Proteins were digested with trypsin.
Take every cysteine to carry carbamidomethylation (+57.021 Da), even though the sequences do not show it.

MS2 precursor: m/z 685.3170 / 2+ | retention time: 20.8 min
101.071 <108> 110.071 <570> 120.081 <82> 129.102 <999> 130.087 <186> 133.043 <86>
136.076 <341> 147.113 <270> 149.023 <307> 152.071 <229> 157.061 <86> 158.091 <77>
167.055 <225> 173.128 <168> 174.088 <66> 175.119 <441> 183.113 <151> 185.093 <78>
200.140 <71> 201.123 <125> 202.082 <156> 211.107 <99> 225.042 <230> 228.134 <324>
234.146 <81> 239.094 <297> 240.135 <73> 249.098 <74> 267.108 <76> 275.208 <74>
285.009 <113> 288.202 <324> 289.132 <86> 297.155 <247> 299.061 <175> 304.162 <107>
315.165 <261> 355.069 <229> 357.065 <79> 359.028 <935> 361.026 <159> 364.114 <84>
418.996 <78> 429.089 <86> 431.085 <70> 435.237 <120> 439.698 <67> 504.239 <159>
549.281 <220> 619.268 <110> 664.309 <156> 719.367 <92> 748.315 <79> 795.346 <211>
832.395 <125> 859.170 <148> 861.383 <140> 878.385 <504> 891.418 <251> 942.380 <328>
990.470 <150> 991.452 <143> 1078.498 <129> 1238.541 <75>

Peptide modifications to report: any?
Yes. Modification entry: oxidation on M5.

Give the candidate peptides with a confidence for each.
1. INSIM(ox)MDNCKK | 0.95

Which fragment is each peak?
129.10 y1-H2O+; 130.09 y1-NH3+; 133.04 immonium C(cam); 147.11 y1+; 200.14 a2+; 211.11 b2-NH3+; 228.13 b2+; 275.21 y2+; 297.16 b3-H2O+; 315.17 b3+; 435.24 y3+; 549.28 y4+; 664.31 y5+; 795.35 y6+; 878.39 y7-CH4SO+; 942.38 y7+; 1078.50 y9-CH4SO+; 1238.54 y10-H2O+

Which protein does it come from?
Adenylyl cyclase-associated protein (G4LVI8), residues 371 to 381.